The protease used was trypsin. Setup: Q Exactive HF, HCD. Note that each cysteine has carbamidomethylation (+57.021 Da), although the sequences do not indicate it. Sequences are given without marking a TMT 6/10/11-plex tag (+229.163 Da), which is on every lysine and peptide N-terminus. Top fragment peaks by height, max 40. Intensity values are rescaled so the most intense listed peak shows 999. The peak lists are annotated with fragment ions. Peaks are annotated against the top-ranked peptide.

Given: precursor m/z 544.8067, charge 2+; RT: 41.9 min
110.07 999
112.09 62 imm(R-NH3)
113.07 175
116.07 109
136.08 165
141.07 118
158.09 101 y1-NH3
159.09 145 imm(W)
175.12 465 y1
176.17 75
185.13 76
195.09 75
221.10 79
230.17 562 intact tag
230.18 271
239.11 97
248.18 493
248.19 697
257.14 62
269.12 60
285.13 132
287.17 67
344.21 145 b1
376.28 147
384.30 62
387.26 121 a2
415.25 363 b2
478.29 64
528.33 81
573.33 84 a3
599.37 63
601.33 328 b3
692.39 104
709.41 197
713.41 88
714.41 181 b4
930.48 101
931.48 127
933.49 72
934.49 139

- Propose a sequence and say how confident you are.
  NAWLAER - 98%

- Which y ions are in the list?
  y1.